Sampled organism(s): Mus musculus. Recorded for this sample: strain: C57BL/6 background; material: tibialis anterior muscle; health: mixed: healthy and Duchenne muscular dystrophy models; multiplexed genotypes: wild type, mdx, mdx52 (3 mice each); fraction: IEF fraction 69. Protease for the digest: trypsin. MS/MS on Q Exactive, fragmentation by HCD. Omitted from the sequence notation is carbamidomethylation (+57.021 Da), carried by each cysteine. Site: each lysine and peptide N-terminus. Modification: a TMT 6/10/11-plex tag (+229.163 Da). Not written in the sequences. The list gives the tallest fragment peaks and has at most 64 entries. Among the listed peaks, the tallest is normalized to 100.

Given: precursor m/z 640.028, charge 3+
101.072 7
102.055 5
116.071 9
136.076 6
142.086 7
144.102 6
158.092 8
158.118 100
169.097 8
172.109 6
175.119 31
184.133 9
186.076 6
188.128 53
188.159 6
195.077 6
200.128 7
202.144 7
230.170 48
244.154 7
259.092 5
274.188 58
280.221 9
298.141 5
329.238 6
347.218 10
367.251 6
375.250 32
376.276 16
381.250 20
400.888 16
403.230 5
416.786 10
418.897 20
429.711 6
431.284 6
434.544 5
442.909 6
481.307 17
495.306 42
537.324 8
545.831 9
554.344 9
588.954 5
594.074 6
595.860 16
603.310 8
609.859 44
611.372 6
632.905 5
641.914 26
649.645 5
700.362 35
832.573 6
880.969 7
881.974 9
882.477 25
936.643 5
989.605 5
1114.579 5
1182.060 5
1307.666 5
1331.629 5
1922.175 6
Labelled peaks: y1 +R = 175.119; y2 +V = 274.188; y3 +E = 403.230; y5 +AE = 603.310; y6 +P = 700.362; b3++ +KSS = 381.250; b5 +VE = 989.605; b5++ = 495.306; b6++ +T = 545.831; b7++ +Q = 609.859; y1-NH3 = 158.092; int(PAE) = 298.141; Q immonium = 101.072; E immonium = 102.055; cleaved tag = 230.170
Sequence: KSSVETQPAEEVR
Certainty: high, 99%
Modifications: only the fixed ones
Formula: C76[13C]8H142N20[15N]2O28
Monoisotopic mass: 1917.0573 Da
Source protein: Band 4.1-like protein 2 (Epb41l2, O70318)
Position in protein: 151-163
Protein's organism: Mus musculus
Neutral mass: 1917.062 Da
Peptide ends: one end was not made by the enzyme
Residues whose order the peaks leave open: K1-S3, V4-E5, A9-E10